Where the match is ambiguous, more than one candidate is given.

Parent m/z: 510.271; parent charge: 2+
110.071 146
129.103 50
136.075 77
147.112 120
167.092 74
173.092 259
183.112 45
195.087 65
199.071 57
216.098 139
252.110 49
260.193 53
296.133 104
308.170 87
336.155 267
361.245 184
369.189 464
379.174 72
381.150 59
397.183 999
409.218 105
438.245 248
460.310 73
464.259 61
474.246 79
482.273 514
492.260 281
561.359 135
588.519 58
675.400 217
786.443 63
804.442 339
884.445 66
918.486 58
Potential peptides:
1. TNENTVTLK (99%)
Modified residues: none
Elemental formula: C42H74N12O17
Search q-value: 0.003
Observed mass: 1018.527 Da
Specificity: one end was not made by the enzyme
Fragment matches:
147.112 → y1
260.193 → y2
361.245 → y3
460.310 → y4
561.359 → y5
675.400 → y6
804.442 → y7
918.486 → y8
216.098 → b2
129.103 → y1-H2O
199.071 → b2-NH3

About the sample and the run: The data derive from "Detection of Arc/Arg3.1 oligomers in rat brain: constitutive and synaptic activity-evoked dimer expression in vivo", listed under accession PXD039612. Taxonomy: Rattus norvegicus. The study asks whether Arc/Arg3.1 forms oligomers in mammalian brain, using in situ crosslinking, Arc immunoprecipitation and SDS-PAGE. Gel bands matching Arc monomer, dimer or oligomer sizes were excised and analysed by LC-MS/MS to confirm Arc in them. Dentate gyrus tissue after LTP induction in rats was compared with contralateral control tissue by immunoblotting. The enzyme used for digestion was trypsin. Mass spectrometer: Orbitrap Exploris 480. Fragmentation method: HCD.